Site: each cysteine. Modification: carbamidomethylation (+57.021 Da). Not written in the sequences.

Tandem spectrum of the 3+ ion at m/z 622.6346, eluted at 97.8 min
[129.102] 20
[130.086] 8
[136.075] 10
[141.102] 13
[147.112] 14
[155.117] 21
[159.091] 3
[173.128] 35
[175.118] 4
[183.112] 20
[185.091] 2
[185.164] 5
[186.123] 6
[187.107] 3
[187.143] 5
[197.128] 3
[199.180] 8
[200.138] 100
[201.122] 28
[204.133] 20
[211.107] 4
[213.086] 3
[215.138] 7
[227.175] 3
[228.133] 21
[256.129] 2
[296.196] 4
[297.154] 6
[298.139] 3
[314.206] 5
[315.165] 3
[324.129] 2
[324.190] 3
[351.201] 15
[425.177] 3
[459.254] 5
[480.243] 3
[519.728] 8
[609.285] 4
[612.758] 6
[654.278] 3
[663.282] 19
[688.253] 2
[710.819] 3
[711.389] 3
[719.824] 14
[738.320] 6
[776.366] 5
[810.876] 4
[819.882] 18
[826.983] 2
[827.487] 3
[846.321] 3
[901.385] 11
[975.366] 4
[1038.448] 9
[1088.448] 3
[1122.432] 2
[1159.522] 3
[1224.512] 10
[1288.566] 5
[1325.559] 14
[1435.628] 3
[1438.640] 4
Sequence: NISLLTGEHYEEEFGK
Match probability: 0.99
Mass error: -1.3 ppm
Explained intensity: 84%
Bond coverage: 13 of 15
Protein: glutathione transferase (gstt1b, A0A671UWT7)
Protein's organism: Sparus aurata
Neutral mass: 1864.882 Da
Marked peaks:
200.138,a2
173.128,int. IS-28
201.122,int. IS
228.133,b2
204.133,y2
183.112,int. IS-18
129.102,y1-18
663.282,y11^2
819.882,y14^2
351.201,y3
719.824,y12^2
147.112,y1
1325.559,y11
901.385,y7
136.075,imm. Y
1224.512,y10
1038.448,y8
130.086,y1-17
519.728,y8^2
199.180,int. LL-28
215.138,int. LT
297.154,b3-18
612.758,y10^2
738.320,y6
186.123,y2-18
314.206,int. ISL
187.143,int. LT-28
776.366,y13^2
1438.640,y12
296.196,int. ISL-18
609.285,y5
211.107,b2-17
810.876,y14-18^2
480.243,y4
710.819,y12-18^2
315.165,b3
197.128,int. LT-18
227.175,int. LL
425.177,int. TGEH
187.107,y2-17
654.278,y11-18^2
298.139,b3-17
324.129,int. GEH

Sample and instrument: Biological source: Sparus aurata. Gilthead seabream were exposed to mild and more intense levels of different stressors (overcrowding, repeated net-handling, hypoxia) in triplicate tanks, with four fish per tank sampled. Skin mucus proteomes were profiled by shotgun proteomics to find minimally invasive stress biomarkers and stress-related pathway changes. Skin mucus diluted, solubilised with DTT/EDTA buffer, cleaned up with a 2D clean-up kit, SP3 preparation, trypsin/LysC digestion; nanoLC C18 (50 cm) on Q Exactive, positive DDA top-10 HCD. The protease here was trypsin. Instrument: Q Exactive.